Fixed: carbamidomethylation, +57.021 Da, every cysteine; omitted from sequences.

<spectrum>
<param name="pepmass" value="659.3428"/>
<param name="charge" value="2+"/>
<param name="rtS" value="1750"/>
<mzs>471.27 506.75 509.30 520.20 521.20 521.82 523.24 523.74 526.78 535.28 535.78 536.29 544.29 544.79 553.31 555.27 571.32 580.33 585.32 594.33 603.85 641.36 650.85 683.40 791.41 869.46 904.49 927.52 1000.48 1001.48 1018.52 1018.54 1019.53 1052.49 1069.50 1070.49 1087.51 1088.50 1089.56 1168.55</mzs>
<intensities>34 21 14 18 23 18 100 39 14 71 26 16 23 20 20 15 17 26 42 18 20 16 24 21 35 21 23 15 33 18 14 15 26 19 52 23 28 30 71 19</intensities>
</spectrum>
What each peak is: 791.41: y7, 904.49: y8, 1018.54: y9, 1089.56: y10, 683.40: b6, 869.46: b8, 1000.48: b9, 1087.51: b10, 544.29: b10^2+, 509.30: b5-18, 1069.50: b10-18, 1168.55: b11-18
Putative IDs:
1. EVANLREGMSVL (confidence 0.99)
PTMs: none; Chemical formula: C55H96N16O19S; Precursor error: -3.6 ppm; Explained intensity: 32%; Bond coverage: 8 of 11; Taxon: Homo sapiens; Measured neutral mass: 1316.671 Da

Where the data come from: The sample analysed here came from Homo sapiens. Conditions of this sample: material: neural retina; clinical group: healthy (no visual impairment). The digesting enzyme was chymotrypsin. Data were collected on timsTOF Pro 2. Fragment m/z values are accurate only to about 0.5.